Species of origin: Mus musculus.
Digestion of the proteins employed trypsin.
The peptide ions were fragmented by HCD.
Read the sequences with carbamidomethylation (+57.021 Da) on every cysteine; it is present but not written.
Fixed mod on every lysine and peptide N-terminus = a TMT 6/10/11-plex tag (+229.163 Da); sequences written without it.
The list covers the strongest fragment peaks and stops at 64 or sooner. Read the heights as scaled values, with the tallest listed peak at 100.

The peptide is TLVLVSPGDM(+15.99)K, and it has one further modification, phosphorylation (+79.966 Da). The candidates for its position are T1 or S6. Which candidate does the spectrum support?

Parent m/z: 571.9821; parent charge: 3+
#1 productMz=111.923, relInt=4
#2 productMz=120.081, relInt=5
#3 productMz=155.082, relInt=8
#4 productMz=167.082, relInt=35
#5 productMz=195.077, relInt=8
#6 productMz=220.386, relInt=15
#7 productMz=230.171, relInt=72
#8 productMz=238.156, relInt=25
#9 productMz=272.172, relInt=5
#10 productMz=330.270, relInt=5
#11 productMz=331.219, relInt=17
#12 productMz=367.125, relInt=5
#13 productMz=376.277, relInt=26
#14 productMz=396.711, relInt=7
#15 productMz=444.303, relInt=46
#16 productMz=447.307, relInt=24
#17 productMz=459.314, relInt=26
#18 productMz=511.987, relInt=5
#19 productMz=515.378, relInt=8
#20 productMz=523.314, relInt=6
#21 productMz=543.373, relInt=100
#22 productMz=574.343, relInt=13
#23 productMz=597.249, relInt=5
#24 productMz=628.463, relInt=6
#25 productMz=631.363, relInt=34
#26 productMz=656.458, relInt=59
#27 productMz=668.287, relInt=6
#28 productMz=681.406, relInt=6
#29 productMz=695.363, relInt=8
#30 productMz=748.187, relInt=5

Site = S6; peptide = TLVLVS(+79.97)PGDM(+15.99)K. Ion evidence (b2 at 444.303, b3 at 543.373 and b4 at 656.458) fits S6, not T1.

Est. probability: 99%
Peak annotations:
155.082	int(PG)
230.171	tag ion
331.219	b1
376.277	y1
396.711	y5^2+
444.303	b2
459.314	y2-CH4SO
515.378	a3
523.314	y2
543.373	b3
574.343	y3-CH4SO
628.463	a4
631.363	y4-CH4SO
656.458	b4
695.363	y4